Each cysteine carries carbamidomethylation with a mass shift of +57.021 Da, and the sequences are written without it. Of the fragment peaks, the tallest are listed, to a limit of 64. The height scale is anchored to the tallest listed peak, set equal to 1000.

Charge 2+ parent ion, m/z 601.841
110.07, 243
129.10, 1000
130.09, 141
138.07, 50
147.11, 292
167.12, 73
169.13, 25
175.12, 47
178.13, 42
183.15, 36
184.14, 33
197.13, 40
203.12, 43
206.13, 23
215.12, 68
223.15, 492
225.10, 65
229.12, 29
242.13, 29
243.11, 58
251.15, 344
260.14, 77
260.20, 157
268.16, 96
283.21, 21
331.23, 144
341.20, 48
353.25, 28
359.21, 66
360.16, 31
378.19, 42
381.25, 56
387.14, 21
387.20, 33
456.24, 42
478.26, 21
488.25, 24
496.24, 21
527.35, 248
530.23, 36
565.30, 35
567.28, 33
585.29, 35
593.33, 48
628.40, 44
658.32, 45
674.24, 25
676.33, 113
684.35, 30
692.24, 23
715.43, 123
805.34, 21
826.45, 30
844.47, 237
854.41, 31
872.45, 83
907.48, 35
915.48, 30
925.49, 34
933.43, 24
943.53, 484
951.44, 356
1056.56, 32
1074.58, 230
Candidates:
#1 KMVESTPVAIK (almost certain)
Monoisotopic mass: 1201.6740 Da | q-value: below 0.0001 | Precursor neutral mass: 1201.667 Da | Stretches of unproven order: none
Annotated peaks: 129.10 -> y1-H2O, 943.53 -> y9, 147.11 -> y1, 527.35 -> y5, 844.47 -> y8, 1074.58 -> y10, 260.20 -> y2, 331.23 -> y3, 130.09 -> y1-NH3, 715.43 -> y7, 676.33 -> b6, 268.16 -> internal PVA, 872.45 -> b8, 260.14 -> b2, 359.21 -> b3, 243.11 -> b2-NH3, 381.25 -> internal PVAI, 593.33 -> p-NH3 2+, 341.20 -> b3-H2O, 658.32 -> b6-H2O, 628.40 -> y6, 378.19 -> b7-H2O 2+, 197.13 -> internal PV, 925.49 -> b9-H2O, 387.20 -> b7 2+, 1056.56 -> b10, 360.16 -> internal MVE, 826.45 -> y8-H2O, 242.13 -> b2-H2O, 229.12 -> internal VE, 169.13 -> internal PV-CO, 488.25 -> b4

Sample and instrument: Digested with trypsin. The instrument was Orbitrap Exploris 480, and the fragmentation method was HCD.